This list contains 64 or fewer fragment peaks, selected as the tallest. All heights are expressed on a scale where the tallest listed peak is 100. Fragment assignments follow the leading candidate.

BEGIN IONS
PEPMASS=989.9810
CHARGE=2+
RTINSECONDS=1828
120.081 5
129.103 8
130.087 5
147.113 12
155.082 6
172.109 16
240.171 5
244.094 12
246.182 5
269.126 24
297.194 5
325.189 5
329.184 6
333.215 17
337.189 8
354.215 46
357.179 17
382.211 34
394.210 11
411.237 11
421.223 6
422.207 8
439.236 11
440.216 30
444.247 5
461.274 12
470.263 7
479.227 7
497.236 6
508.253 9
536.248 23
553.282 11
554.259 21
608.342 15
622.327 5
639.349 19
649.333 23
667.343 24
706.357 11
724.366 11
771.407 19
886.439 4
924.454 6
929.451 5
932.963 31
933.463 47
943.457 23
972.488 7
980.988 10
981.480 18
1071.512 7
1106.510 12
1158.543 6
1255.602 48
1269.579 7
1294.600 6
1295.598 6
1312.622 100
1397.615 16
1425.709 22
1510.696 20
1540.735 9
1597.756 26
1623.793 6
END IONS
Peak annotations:
m/z 147.113: y1
m/z 246.182: y2
m/z 333.215: y3
m/z 461.274: y4
m/z 608.342: y5
m/z 771.407: y6
m/z 886.439: y7
m/z 943.457: y8
m/z 1071.512: y9
m/z 1158.543: y10
m/z 1255.602: y11
m/z 1312.622: y12
m/z 1425.709: y13
m/z 1540.735: y14
m/z 1597.756: y15
m/z 932.963: y18++
m/z 269.126: b4
m/z 382.211: b5
m/z 439.236: b6
m/z 554.259: b7
m/z 667.343: b8
m/z 724.366: b9
m/z 129.103: y1-H2O
m/z 130.087: y1-NH3
m/z 444.247: y4-NH3
m/z 1294.600: y12-H2O
m/z 1295.598: y12-NH3
m/z 924.454: y18-NH3++
m/z 421.223: b6-H2O
m/z 536.248: b7-H2O
m/z 649.333: b8-H2O
m/z 706.357: b9-H2O
m/z 354.215: a5
m/z 411.237: a6
m/z 639.349: a8
m/z 155.082: int. GP
m/z 325.189: int. GPGL
m/z 440.216: int. PGLGD
m/z 120.081: Imm-F
m/z 933.463: y18++ isotope
ID: GGPGLGDIGPSQGDYFQSVK
Reliability: firm
Modifications: none
Monoisotopic mass: 1977.9432 Da
Backbone bonds with an ion: 17 of 19
From protein: Pyruvate flavodoxin/ferredoxin oxidoreductase, thiamine diP-binding domain protein (DVU_3349, Q725S5)
Measured neutral mass: 1977.947 Da
Order not fixed by the main ion series: P3-G4

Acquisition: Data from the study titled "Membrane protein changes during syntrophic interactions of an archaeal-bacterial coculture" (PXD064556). Species listed for the study: Nitratidesulfovibrio vulgaris str. Hildenborough and Methanococcus maripaludis S2. Conditions of this sample: material: whole cells; medium: CCMA medium, anaerobic, 37 °C; time: stationary phase. Protease: trypsin. The spectra come from Orbitrap Exploris 480, and fragmentation was by HCD.